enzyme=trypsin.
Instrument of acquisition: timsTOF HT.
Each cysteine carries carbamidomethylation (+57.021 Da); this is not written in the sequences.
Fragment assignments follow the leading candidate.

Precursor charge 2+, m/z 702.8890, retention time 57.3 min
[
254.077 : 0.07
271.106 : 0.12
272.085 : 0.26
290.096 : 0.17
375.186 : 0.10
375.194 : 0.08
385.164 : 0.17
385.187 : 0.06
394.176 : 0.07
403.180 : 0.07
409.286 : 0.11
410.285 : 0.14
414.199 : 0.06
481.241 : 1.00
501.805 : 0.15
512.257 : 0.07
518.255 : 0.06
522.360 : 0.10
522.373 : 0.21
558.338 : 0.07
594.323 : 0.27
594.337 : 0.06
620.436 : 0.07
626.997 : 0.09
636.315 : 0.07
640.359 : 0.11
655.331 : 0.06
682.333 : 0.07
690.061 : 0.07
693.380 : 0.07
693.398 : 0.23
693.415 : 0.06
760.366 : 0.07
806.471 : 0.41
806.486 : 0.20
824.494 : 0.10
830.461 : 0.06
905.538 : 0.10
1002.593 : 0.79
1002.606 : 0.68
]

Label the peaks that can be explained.
* 271.106 = y2
* 481.241 = y4
* 594.323 = y5
* 693.398 = y6
* 806.471 = y7
* 905.538 = y8
* 1002.593 = y9
* 501.805 = y9++
* 558.338 = y10++
* 290.096 = b3
* 403.180 = b4
* 272.085 = b3-H2O
* 385.164 = b4-H2O
* 375.186 = a4
* 522.360 = internal PVLVI

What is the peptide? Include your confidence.
DSSIPVLVIPIHD
How sure: confident, 99%

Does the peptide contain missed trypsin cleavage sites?
Zero missed sites.